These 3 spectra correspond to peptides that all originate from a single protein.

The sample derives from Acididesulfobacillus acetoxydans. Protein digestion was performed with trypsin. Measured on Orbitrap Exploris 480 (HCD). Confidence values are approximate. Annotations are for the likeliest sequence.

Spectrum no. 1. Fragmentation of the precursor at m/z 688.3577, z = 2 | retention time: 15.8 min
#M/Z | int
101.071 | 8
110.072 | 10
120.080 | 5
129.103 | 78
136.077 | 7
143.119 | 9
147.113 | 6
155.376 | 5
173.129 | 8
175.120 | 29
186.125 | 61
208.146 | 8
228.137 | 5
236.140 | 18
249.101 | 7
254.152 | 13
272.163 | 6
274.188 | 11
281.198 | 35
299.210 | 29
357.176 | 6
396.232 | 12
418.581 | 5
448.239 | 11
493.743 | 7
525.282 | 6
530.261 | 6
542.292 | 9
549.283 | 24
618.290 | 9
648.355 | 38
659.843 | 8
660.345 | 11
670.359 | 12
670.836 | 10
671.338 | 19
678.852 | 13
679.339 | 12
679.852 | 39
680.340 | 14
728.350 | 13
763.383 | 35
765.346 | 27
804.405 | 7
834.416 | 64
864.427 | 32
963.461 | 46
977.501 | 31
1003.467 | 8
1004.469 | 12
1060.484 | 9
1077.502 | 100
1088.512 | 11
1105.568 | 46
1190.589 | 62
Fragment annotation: y1 +R (175.120) | y4 +AAM (448.239) | y5 +T (549.283) | y6 +V (648.355) | y7 +D (763.383) | y8 +A (834.416) | y9 +E (963.461) | y10 +N (1077.502) | y11 +L (1190.589) | y12^2+ +K (659.843) | b2 +GK (186.125) | b3 +L (299.210) | b5 +NE (542.292) | b7 +AD (728.350) | y10-NH3 (1060.484) | b3-H2O (281.198) | b4-NH3 (396.232) | parent-H2O^2+ (679.339) | parent-NH3^2+ (679.852) | int(LN) (228.137) | int(VTA-H2O) (254.152) | int(VTA) (272.163) | int(LNE) (357.176) | y12^2+ M+1 (660.345)
Top hit: GKLNEADVTAAMR, probability 99%

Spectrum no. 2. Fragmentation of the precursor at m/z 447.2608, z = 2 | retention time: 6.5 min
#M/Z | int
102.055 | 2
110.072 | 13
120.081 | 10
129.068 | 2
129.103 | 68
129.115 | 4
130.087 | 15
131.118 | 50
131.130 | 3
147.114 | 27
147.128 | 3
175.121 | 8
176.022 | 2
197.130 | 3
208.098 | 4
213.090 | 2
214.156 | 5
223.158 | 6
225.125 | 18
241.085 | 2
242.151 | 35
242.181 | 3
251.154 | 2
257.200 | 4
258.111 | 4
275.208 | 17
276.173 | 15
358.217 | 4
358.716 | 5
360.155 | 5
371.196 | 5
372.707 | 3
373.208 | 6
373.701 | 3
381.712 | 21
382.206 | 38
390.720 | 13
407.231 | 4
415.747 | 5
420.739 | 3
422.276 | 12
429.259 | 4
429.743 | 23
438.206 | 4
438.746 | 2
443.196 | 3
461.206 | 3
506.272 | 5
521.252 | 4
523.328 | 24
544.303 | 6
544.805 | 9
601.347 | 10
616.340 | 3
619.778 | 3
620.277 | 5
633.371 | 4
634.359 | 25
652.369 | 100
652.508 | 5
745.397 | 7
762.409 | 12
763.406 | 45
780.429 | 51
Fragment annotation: y1 +K (147.114) | y2 +K (275.208) | y3 +F (422.276) | y4 +T (523.328) | y5 +E (652.369) | y6 +Q (780.429) | y6^2+ (390.720) | b2 +LQ (242.151) | b3 +E (371.196) | y1-H2O (129.103) | y1-NH3 (130.087) | y2-H2O (257.200) | y5-H2O (634.359) | y6-H2O (762.409) | y6-NH3 (763.406) | y6-H2O^2+ (381.712) | y6-NH3^2+ (382.206) | b2-NH3 (225.125) | a2 (214.156) | parent-NH3^2+ (438.746) | int(QE) (258.111) | int(FK) (276.173) | immonium E (102.055) | immonium F (120.081)
Top hit: LQETFKK, probability 99%

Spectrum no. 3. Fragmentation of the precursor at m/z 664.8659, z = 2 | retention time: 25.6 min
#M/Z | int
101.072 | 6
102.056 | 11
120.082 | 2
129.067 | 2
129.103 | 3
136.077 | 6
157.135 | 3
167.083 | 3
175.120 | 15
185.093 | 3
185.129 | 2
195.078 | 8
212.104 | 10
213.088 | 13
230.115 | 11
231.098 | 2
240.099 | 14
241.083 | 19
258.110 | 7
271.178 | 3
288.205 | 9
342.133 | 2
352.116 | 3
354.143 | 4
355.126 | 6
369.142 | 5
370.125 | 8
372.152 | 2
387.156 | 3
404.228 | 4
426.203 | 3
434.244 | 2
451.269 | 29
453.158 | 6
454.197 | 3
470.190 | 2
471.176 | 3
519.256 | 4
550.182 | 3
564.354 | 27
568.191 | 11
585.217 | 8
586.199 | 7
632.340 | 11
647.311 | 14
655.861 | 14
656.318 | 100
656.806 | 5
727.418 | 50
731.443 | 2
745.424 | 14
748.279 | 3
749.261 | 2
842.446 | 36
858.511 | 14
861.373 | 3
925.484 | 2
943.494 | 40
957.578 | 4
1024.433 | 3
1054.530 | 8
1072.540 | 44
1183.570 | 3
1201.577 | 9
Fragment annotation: y1 +R (175.120) | y4 +TAG (404.228) | y5 +D (519.256) | y6 +I (632.340) | y7 +I (745.424) | y8 +L (858.511) | y9 +V (957.578) | b4 (372.152) | y7-H2O (727.418) | b3-NH3 (240.099) | b4-H2O (354.143) | b4-NH3 (355.126) | b5-NH3 (454.197) | a1 (101.072) | parent-H2O^2+ (655.861) | int(TAG-H2O) (212.104) | int(TAG) (230.115)
Top hit: QGADVLIIDTAGR, probability 99%
Probably co-isolated: QEETDYLYLR/2 at m/z 665.32, with b2 (258.110) | y2 (288.205) | b3 (387.156) | y3 (451.269) | y4 (564.354) | y6 (842.446) | y7 (943.494) | y8 (1072.540) | y9 (1201.577)

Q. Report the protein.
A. Signal recognition particle protein (ffh, A0A8S0XCP6).

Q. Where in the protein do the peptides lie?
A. LQETFKK (9-15), GKLNEADVTAAMR (20-32), QGADVLIIDTAGR (180-192).

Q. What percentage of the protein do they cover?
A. covered=33; length=448 residues; coverage=7%